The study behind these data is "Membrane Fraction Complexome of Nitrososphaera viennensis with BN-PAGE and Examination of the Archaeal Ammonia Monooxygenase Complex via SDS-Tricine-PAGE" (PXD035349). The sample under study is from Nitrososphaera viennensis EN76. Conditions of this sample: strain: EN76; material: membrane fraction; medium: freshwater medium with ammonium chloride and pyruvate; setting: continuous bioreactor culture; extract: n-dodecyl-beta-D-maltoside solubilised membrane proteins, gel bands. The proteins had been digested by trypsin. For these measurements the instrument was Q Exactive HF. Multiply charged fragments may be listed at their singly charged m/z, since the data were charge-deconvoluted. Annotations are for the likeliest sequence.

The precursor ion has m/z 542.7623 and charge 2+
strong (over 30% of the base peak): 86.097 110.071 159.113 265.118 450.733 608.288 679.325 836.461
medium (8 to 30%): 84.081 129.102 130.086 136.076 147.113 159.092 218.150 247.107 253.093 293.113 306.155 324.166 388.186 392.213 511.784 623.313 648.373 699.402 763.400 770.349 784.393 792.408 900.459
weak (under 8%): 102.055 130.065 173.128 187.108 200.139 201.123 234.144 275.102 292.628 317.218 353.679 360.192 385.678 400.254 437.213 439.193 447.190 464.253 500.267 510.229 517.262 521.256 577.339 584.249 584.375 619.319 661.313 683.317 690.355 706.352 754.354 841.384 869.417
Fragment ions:
y1 +K	147.113
y2 +S	234.144
y4 +GT	392.213
y5 +E	521.256
y6 +S	608.288
y7 +A	679.325
y8 +L	792.408
b2 +EY	293.113
y1-H2O	129.102
y1-NH3	130.086
y7-H2O	661.313
b2-H2O	275.102
b3-H2O	388.186
a1	102.055
a2	265.118
imm. K-NH3	84.081
imm. L/I	86.097
imm. Y	136.076
Match: EYLASEGTSK
Confidence: 0.99
Modified residues: none
Chemical formula: C46H73N11O19
Precursor error: +1.5 ppm
Explained intensity: 33%
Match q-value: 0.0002